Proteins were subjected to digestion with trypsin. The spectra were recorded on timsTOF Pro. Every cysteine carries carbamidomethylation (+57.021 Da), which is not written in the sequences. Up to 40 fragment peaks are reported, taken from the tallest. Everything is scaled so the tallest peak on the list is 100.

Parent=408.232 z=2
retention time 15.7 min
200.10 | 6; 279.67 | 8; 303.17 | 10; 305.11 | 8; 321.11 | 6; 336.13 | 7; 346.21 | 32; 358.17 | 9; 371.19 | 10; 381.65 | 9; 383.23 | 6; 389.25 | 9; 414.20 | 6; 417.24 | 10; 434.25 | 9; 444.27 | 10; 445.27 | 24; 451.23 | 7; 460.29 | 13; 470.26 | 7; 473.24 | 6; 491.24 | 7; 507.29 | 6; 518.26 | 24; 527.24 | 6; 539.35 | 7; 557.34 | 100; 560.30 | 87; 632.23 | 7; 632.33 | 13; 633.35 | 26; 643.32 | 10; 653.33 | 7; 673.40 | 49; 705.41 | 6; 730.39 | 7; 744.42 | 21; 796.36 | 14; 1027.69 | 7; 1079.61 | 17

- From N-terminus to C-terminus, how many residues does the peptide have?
  Residues: 8.

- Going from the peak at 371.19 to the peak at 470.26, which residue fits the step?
  With a residue mass of 99.07, valine (V) matches the gap of 99.07.

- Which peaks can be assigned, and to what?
  y(5) (560.30) | y(6) (673.40) | y(3) (346.21) | y(4) (445.27) | y(7) (744.42) | b(4) (371.19) | b(5) (470.26) | internal-DVAQ (414.20)

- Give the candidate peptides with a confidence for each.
    AALDVAQK: 99%

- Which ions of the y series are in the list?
  y3, y4, y5, y6 and y7.